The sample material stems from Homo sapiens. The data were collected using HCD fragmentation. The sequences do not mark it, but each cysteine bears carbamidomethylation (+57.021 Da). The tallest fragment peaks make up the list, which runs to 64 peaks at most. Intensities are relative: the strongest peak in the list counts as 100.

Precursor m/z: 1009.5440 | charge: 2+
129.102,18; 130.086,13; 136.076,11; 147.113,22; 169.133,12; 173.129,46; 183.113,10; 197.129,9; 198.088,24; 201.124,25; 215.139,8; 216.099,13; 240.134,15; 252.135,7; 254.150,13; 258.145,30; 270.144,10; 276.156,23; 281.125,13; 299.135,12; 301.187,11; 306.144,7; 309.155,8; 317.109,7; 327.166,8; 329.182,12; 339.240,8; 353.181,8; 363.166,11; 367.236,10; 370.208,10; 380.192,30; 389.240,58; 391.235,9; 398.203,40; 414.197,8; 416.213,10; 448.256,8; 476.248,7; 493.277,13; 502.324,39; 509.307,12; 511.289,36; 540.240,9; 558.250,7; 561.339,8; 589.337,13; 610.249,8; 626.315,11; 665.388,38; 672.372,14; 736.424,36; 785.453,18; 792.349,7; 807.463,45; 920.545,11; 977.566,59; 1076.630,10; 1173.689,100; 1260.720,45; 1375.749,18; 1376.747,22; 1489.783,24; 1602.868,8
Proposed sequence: TVGSALNDSPVGLAAYILEK (prob. 99%)
Modified residues: none
Molecular formula: C90H148N22O30
Mass error: +0.1 ppm
Bonds covered: 17 of 19
Organism: Homo sapiens
Measured neutral mass: 2017.073 Da
Order not shown by the fragments: T1-V2, S4-A5
Identified fragments: y1-H2O = 129.10, y1-NH3 = 130.09, imm(Y) = 136.08, y1 = 147.11, internal PV-CO = 169.13, a2 = 173.13, b2-H2O = 183.11, internal PV = 197.13, internal GSA-H2O = 198.09, b2 = 201.12, internal GSA = 216.10, b3-H2O = 240.13, internal PVG = 254.15, b3 = 258.15, y2 = 276.16, internal AAY = 306.14, internal NDS = 317.11, b4-H2O = 327.17, internal GSAL = 329.18, internal PVGL = 367.24, y3 = 389.24, b5-H2O = 398.20, internal ALND = 414.20, b5 = 416.21, y4 = 502.32, internal PVGLAA = 509.31, b6-H2O = 511.29, b7-NH3 = 626.32, y5 = 665.39, y6 = 736.42, y7 = 807.46, y8 = 920.55, y9 = 977.57, y10 = 1076.63, y11 = 1173.69, y12 = 1260.72, y13 = 1375.75, y13 13C = 1376.75, y14 = 1489.78, y15 = 1602.87